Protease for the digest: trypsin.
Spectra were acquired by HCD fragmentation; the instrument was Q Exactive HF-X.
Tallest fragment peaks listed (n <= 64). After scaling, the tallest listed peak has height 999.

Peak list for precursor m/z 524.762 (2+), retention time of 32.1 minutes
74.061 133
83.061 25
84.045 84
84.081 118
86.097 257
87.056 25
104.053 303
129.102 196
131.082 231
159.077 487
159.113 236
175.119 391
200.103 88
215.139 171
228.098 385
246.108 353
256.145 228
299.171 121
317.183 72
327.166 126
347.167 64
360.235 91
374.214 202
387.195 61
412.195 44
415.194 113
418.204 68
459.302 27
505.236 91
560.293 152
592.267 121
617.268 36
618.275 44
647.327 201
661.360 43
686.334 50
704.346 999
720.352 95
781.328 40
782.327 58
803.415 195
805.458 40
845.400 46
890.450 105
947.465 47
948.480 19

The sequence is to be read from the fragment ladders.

Since the precursor at m/z 524.762 has charge 2+, its neutral mass is 1047.509 Da.

y ladder, starting at 19.018 for water plus a proton, read from the C-terminus:
y1 175.119: +156.101 = R
y 374.214: +199.095 = tentatively A + Q, order unknown
y 560.293: +186.079 = W
y 647.327: +87.034 = S
y 704.346: +57.019 = G
y 803.415: +99.069 = V
y 890.450: +87.035 = S
y 947.465: +57.015 = G
Last y ion to MH+: 101.05 = T

b series, read from the N-terminus, starting from a proton (1.007):
b2 159.077: +158.070 = tentatively A + S, or G + T, order unknown
b3 246.108: +87.031 = S

The steps fix TGSVGSW<199.095>R, where a mass stands for residues that they leave open.

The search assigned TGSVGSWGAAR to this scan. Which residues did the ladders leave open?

The gap of 199.095 is GAA, calculated 199.096.
The whole peptide comes to 1047.510 Da, against 1047.509 measured.

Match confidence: 0.99
Ion assignments: 74.061 a(1)+; 131.082 a(2)+; 159.077 b(2)+; 175.119 y(1)+; 200.103 int. GAA; 228.098 b(3)-H2O+; 246.108 b(3)+; 327.166 b(4)-H2O+; 374.214 y(4)+; 560.293 y(5)+; 647.327 y(6)+; 686.334 y(7)-H2O+; 704.346 y(7)+; 803.415 y(8)+; 890.450 y(9)+; 947.465 y(10)+